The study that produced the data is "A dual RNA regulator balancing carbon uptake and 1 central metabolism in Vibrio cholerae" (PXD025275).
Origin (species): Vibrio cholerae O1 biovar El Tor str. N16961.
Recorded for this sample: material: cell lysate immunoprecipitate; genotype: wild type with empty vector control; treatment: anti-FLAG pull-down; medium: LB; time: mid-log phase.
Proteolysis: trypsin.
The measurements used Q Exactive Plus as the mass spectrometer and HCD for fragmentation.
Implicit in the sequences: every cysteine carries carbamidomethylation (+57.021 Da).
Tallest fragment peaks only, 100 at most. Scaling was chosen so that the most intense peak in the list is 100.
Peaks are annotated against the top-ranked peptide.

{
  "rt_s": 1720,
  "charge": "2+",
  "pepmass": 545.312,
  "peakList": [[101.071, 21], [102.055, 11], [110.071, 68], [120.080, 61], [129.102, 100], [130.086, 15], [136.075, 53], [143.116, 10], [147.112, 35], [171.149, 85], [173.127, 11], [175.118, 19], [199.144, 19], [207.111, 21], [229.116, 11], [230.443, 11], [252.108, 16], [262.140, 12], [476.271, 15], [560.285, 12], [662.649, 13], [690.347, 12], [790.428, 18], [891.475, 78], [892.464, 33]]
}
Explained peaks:
147.112 y1 +K
262.140 y2 +D
476.271 y4 +TI
790.428 y7 +SNL
891.475 y8 +T
199.144 b2 +VV
129.102 y1-H2O
130.086 y1-NH3
171.149 a2
Peptide: VVTSNLTIDK
Estimated probability: 99%
Elemental formula: C47H84N12O17 | Theoretical neutral mass: 1088.6077 Da | Share of listed intensity explained: 50% | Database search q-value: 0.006 | Protein: Transcriptional regulatory protein VxrB (vxrB, Q9KM23) | Location: 154-163